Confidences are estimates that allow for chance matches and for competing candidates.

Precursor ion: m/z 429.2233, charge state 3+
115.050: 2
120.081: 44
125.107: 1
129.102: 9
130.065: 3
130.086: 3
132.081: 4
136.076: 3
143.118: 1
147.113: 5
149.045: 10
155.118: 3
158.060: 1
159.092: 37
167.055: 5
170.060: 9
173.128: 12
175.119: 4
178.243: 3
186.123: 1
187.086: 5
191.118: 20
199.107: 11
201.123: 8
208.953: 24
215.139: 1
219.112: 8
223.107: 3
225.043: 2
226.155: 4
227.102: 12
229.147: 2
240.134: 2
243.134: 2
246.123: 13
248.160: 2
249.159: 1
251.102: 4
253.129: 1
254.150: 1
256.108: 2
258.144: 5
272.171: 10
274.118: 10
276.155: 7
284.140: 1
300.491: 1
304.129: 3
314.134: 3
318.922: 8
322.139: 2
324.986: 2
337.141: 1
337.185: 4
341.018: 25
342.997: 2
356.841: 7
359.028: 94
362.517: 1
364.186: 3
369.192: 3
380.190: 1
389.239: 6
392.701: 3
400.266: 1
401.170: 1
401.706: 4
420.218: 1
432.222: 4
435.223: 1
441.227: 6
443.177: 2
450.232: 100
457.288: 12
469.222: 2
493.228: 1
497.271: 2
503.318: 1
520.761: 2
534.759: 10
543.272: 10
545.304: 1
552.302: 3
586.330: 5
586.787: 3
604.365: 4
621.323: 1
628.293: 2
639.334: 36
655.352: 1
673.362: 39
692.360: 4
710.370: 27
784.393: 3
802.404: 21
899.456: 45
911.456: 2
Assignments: 159.092: imm(W), 173.128: a2+, 175.119: y1+, 186.123: int(GK), 199.107: int(PE-CO), 201.123: b2+, 226.155: int(KP), 227.102: int(PE), 229.147: y4++, 246.123: int(SW-CO), 256.108: int(SW-H2O), 272.171: y2+, 274.118: int(SW), 284.140: int(WP), 300.491: y8+++, 314.134: int(PES), 337.185: y6++, 362.517: y9+++, 369.192: b3-H2O+, 392.701: y7-H2O++, 400.266: y3+, 401.706: y7++, 441.227: y8-H2O++, 443.177: int(PESE), 450.232: y8++, 457.288: y4+, 534.759: y9-NH3++, 543.272: y9++, 586.330: y5+, 586.787: y10++, 628.293: int(PESEGK), 655.352: y6-H2O+, 673.362: y6+, 784.393: y7-H2O+, 802.404: y7+, 899.456: y8+
Top hit: LSWPESEGKPR
Probability correct: 0.99
Molecular formula: C57H88N16O18; Mass error: +1.4 ppm; Matched intensity: 48%; Backbone bonds with an ion: 10 of 10; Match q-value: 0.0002; Protein: Arf-GAP with GTPase, ANK repeat and PH domain-containing protein 2 (AGAP2, Q99490); Residues: 210-220; Neutral mass: 1284.648 Da
Probably mixed in: FASYIEK (2+), giving 147.113: y1+, 219.112: b2+, 276.155: y2+, 389.239: y3+, 552.302: y4+, 639.334: y5+, 710.370: y6+

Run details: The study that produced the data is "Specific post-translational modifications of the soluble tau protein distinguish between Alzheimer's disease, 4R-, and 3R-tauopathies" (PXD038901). The sample originates from Homo sapiens. The sample: material: post mortem brain cortex. Enzymatic digestion was performed using trypsin. The instrument was Orbitrap Fusion Lumos, and the fragmentation method was HCD.